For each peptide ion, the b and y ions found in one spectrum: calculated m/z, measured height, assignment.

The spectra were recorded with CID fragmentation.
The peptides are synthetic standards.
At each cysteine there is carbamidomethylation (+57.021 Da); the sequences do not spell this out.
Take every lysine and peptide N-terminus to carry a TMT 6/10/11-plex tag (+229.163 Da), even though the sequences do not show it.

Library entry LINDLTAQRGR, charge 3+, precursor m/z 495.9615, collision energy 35
    {232.140, 10} (y2)
    {294.172, 10} (y5^2+)
    {343.254, 30} (b1)
    {344.696, 20} (y6^2+)
    {401.238, 999} (y7^2+)
    {456.338, 30} (b2)
    {516.300, 10} (y4)
    {570.381, 70} (b3)
    {572.315, 30} (y10^2+)
    {587.337, 10} (y5)
    {627.872, 10} (b9^2+)
    {656.383, 20} (b10^2+)
    {685.408, 350} (b4)
    {688.385, 10} (y6)
    {798.492, 20} (b5)

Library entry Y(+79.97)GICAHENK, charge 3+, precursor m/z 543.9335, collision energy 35
    {188.642, 10} (y1^2+)
    {376.276, 390} (y1)
    {378.714, 370} (y4^2+)
    {414.232, 170} (y5^2+)
    {473.200, 230} (b1)
    {490.319, 999} (y2)
    {494.248, 180} (y6^2+)
    {506.220, 569} (b6^2+)
    {530.221, 150} (b2)
    {550.790, 20} (y7^2+)
    {570.741, 629} (b7^2+)
    {579.300, 70} (y8^2+)
    {619.361, 959} (y3)
    {627.762, 190} (b8^2+)
    {643.305, 230} (b3)
    {756.420, 130} (y4)
    {803.336, 200} (b4)
    {827.457, 30} (y5)
    {874.373, 589} (b5)
    {987.488, 10} (y6)
    {1011.432, 20} (b6)

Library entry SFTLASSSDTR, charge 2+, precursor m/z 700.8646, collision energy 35
    {276.167, 669} (y2)
    {317.202, 40} (b1)
    {464.271, 40} (b2)
    {565.318, 80} (b3)
    {652.290, 40} (y6)
    {678.402, 170} (b4)
    {723.327, 50} (y7)
    {749.440, 120} (b5)
    {836.472, 100} (b6)
    {923.504, 30} (b7)
    {937.458, 60} (y9)
    {1010.536, 20} (b8)
    {1084.527, 50} (y10)
    {1125.562, 999} (b9)
    {1226.610, 30} (b10)

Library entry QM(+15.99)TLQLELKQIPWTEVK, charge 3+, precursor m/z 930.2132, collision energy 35
    {376.276, 69} (y1)
    {475.344, 69} (y2)
    {604.387, 34} (y3)
    {705.434, 69} (y4)
    {780.465, 138} (b9^2+)
    {793.987, 69} (y9^2+)
    {844.495, 310} (b10^2+)
    {847.455, 34} (b5)
    {850.529, 138} (y10^2+)
    {891.514, 34} (y5)
    {901.036, 964} (b11^2+)
    {971.593, 34} (y12^2+)
    {988.567, 999} (y6)
    {1035.622, 34} (y13^2+)
    {1042.603, 34} (b13^2+)
    {1089.581, 34} (b7)
    {1092.164, 69} (y14^2+)
    {1093.126, 34} (b14^2+)
    {1101.651, 103} (y7)
    {1142.688, 34} (y15^2+)
    {1157.648, 69} (b15^2+)
    {1207.182, 69} (b16^2+)
    {1216.205, 34} (y16^2+)
    {1229.709, 69} (y8)